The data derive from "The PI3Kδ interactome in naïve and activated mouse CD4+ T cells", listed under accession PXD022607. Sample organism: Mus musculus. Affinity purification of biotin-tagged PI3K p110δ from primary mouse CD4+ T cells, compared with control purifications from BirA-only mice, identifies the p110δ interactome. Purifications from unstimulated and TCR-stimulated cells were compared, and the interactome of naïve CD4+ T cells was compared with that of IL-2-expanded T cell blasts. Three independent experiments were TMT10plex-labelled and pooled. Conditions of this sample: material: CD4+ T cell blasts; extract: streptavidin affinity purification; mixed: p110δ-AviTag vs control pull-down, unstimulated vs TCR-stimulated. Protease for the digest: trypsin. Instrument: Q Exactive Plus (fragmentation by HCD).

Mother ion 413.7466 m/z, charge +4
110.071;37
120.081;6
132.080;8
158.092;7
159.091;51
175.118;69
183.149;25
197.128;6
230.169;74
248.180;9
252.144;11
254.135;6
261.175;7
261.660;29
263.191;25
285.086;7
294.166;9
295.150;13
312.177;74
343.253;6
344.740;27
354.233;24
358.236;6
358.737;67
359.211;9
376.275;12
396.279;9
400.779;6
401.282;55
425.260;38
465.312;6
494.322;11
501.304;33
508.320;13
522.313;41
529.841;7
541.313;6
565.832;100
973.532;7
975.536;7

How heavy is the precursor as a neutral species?
The value is 1650.957 Da, the product of (m/z − 1.00728) and 4.

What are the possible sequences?
  (tmt)-EK(tmt)IWDPIHR (confidence 99%)

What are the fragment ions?
565.83 = b(5)++, 312.18 = y(2), 230.17 = intact tag, 175.12 = y(1), 358.74 = b(2)++, 159.09 = imm. W, 522.31 = y(4), 425.26 = y(3), 110.07 = imm. H, 261.66 = y(4)++, 295.15 = y(2)-NH3, 508.32 = b(4)++, 359.21 = b(1), 294.17 = y(2)-H2O, 158.09 = y(1)-NH3

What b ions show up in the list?
b1, b2, b4 and b5.